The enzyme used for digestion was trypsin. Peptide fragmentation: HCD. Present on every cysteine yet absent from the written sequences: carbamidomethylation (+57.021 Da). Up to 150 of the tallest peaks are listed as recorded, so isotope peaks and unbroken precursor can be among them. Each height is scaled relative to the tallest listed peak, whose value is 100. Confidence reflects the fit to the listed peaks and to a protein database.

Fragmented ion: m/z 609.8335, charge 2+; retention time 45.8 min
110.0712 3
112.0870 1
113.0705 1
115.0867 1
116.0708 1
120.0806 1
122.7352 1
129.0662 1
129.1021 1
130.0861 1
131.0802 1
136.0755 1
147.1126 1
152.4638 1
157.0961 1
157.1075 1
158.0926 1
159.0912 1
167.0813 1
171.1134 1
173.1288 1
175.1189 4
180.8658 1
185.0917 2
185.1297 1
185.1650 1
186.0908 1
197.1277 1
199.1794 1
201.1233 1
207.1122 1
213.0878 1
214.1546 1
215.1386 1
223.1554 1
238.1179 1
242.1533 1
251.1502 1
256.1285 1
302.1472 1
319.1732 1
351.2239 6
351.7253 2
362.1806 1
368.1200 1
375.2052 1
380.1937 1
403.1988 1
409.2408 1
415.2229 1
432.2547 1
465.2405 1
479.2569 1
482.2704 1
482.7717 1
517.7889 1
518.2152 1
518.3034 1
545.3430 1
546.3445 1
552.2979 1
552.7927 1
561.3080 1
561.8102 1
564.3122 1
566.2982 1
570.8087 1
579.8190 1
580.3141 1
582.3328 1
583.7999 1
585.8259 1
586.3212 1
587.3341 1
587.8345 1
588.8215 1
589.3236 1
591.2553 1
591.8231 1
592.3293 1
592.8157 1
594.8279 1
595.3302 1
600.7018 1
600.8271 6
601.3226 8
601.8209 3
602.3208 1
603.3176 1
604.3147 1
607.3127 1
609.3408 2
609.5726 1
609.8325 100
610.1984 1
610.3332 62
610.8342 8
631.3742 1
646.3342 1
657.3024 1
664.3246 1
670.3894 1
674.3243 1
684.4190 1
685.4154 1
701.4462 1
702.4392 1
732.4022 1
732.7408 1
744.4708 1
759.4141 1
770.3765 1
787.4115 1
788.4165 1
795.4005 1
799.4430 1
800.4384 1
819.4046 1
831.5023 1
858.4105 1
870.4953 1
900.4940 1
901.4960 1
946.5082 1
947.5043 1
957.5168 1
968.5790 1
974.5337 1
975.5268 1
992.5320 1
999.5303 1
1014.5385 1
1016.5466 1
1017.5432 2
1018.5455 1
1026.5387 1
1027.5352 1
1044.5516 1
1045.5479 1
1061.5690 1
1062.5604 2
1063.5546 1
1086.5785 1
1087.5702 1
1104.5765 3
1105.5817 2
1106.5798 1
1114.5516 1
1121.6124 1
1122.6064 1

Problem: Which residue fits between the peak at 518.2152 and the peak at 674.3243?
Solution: A difference of 156.1091 is observed; it matches arginine (R), residue mass 156.1011.

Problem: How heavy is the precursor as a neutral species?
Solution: Neutral mass = 2 × (m/z − 1.00728) = 1217.652 Da.

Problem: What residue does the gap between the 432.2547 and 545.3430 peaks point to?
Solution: The gap amounts to 113.0883; the matching residue is leucine or isoleucine (L/I) at residue mass 113.0841.

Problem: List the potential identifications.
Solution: PSAFDRILGSR - confident, 99%

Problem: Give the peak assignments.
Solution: 112.0870 (Imm-R-NH3), 120.0806 (Imm-F), 157.0961 (a2), 157.1075 (y1-H2O), 158.0926 (y1-NH3), 167.0813 (b2-H2O), 171.1134 (internal LG), 175.1189 (y1), 185.0917 (b2), 238.1179 (b3-H2O), 256.1285 (b3), 302.1472 (y3-NH3), 319.1732 (y3), 351.2239 (y6++), 351.7253 (y6++ iso1), 375.2052 (a4), 403.1988 (b4), 415.2229 (y4-NH3), 432.2547 (y4), 479.2569 (b9++), 482.2704 (y8++), 482.7717 (y8++ iso1), 517.7889 (y9++), 518.2152 (b5), 545.3430 (y5), 546.3445 (y5 iso1), 552.2979 (y10-H2O++), 552.7927 (y10-NH3++), 561.3080 (y10++), 561.8102 (y10++ iso1), 600.8271 (parent-H2O++), 601.3226 (parent-NH3++), 601.8209 (parent-NH3++ iso1), 602.3208 (parent-NH3++ iso2), 609.8325 (parent++), 610.3332 (parent++ iso1), 610.8342 (parent++ iso2), 646.3342 (a6), 657.3024 (b6-NH3), 674.3243 (b6), 684.4190 (y6-NH3), 701.4462 (y6), 759.4141 (a7), 770.3765 (b7-NH3), 787.4115 (b7), 788.4165 (b7 iso1), 799.4430 (y7-NH3), 900.4940 (b8), 901.4960 (b8 iso1), 946.5082 (y8-NH3), 947.5043 (y8-NH3 iso1), 957.5168 (b9), 1016.5466 (y9-H2O), 1017.5432 (y9-NH3), 1018.5455 (y9-NH3 iso1), 1026.5387 (b10-H2O), 1027.5352 (b10-H2O iso1), 1044.5516 (b10), 1045.5479 (b10 iso1), 1104.5765 (y10-NH3), 1105.5817 (y10-NH3 iso1), 1106.5798 (y10-NH3 iso2), 1121.6124 (y10), 1122.6064 (y10 iso1)

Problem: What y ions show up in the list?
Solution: y1, y3, y4, y5, y6, y8, y9 and y10.

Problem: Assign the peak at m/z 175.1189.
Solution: Assignment for m/z 175.1189: y1, i.e. the last residue (R), charge 1+.

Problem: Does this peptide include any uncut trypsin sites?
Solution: 1; cleavage was missed after R6.

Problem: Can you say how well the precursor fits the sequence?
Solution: By calculation the m/z is 609.8331, which means an error of +0.6 ppm.